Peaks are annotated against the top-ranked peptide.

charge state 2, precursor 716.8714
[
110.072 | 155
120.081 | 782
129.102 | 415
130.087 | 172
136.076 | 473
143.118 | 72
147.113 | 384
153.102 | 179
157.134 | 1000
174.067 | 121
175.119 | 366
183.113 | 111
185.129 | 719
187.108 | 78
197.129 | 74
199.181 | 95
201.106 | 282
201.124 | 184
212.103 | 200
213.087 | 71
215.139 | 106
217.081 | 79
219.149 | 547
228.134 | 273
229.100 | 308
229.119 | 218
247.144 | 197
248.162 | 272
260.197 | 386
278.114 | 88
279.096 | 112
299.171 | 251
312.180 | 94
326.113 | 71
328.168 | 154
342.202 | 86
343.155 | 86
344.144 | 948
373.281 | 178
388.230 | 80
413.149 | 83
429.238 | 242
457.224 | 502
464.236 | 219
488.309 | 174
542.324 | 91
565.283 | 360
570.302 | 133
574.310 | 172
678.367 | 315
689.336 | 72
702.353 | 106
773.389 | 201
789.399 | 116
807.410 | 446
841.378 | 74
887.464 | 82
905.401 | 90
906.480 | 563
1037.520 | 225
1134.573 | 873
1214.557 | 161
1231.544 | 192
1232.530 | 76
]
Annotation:
m/z 147.11: y1 +K
m/z 248.16: y2 +T
m/z 464.24: y4 +SE
m/z 565.28: y5 +T
m/z 678.37: y6 +I
m/z 807.41: y7 +E
m/z 906.48: y8 +V
m/z 1037.52: y9 +M
m/z 1134.57: y10 +P
m/z 185.13: b2 +AL
m/z 299.17: b3 +N
m/z 129.10: y1-H2O
m/z 130.09: y1-NH3
m/z 789.40: y7-H2O
m/z 157.13: a2
m/z 328.17: int PMV
m/z 342.20: int VEI
Proposed peptide: ALNPMVEITSETK (prob. 99%)
PTMs: none
Precursor mass error: +0.2 ppm
Bonds covered: 10 of 12
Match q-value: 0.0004
Source protein: SUMO-activating enzyme subunit 1 (LOC118265833, A0A2H1WYD2)
Residues: 99-111
Protein's organism: Spodoptera frugiperda
Neutral mass: 1431.728 Da
Order taken from the database: A1-L2, S10-E11

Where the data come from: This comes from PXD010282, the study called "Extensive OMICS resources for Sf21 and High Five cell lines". Species in the dataset: Spodoptera frugiperda and Trichoplusia ni. Sample details: strain: Sf21; material: cells; extract: tryptic peptides, high pH reversed-phase prefractionated; method: MaxQuant Andromeda peak list, HCD FTMS. Peptides were produced with trypsin as the protease. Note that fragments of known charge are reported as if singly charged.